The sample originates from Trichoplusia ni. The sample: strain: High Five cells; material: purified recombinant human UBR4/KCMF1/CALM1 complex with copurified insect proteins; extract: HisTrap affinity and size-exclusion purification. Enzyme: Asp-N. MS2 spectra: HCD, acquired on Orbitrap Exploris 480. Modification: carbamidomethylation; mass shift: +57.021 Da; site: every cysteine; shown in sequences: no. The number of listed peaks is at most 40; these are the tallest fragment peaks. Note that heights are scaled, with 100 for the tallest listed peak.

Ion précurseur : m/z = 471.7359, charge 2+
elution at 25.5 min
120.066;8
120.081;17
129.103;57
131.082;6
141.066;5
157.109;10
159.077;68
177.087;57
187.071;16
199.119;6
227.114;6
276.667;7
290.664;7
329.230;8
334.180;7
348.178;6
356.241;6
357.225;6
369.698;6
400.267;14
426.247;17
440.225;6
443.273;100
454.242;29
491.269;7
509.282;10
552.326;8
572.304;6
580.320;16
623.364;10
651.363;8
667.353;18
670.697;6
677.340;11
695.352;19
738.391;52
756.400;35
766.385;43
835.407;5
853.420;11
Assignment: DAPRAPSASA (99%)
Calculated mass: 941.4567 Da
Share of listed intensity explained: 51%
Bonds covered: 5 of 9
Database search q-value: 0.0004
Taxon: Trichoplusia ni
Neutral mass: 941.457 Da
Annotation: 159.077 -> a2 | 177.087 -> y2 | 738.391 -> y8-H2O | 766.385 -> b8 | 756.400 -> y8 | 695.352 -> b7 | 667.353 -> a7 | 580.320 -> internal PRAPSA | 187.071 -> b2 | 853.420 -> b9 | 677.340 -> b7-H2O | 509.282 -> internal PRAPS | 440.225 -> b4 | 348.178 -> b7^2 | 369.698 -> y8-H2O^2 | 835.407 -> b9-H2O